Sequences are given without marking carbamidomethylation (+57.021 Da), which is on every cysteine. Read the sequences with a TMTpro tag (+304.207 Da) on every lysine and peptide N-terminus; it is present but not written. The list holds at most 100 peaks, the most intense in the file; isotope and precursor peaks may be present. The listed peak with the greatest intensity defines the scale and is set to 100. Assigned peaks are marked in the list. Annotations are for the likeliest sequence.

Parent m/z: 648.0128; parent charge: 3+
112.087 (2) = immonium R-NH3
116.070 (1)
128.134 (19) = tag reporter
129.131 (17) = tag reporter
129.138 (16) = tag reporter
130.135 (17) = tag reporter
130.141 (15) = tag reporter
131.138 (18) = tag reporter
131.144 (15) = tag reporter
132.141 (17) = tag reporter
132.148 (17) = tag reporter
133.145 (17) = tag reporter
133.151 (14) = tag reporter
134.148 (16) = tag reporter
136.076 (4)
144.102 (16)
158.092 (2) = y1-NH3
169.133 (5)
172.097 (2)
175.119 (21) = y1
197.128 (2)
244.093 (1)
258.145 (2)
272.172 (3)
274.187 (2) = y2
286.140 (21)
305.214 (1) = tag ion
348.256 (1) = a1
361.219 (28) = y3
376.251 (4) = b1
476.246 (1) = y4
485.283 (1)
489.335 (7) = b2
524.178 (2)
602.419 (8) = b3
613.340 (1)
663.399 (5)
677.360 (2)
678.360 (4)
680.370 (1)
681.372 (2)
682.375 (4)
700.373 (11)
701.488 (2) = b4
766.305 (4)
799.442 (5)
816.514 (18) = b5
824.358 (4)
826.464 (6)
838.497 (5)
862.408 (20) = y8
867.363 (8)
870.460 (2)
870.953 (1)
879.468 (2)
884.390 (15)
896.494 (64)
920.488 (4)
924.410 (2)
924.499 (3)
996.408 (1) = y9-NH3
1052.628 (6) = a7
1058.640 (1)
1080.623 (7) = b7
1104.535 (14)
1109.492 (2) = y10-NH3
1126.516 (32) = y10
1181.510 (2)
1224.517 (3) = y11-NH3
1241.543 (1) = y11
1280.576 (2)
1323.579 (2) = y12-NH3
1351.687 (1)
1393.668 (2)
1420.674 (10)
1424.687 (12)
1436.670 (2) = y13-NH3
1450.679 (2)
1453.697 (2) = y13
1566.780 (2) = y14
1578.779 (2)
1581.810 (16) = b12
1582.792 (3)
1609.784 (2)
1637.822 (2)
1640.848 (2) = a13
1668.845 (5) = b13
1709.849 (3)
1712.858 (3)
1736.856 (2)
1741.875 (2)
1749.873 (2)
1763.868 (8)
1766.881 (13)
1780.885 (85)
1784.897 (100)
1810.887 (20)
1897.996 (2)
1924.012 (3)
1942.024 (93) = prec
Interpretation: AILVDLEPGTMDSVR plus a sodium ion in place of a proton (+21.982 Da), site not determined
Assignment confidence: 90%

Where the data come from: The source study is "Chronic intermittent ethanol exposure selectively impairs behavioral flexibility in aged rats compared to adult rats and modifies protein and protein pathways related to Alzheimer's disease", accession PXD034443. The origin of the sample is Rattus norvegicus. Conditions of this sample: material: hippocampus; time: aged (70 weeks old at start); tmt mix: ethanol gavage and water gavage rats; fraction: 24. The enzyme used for digestion was trypsin. Run on Q Exactive HF.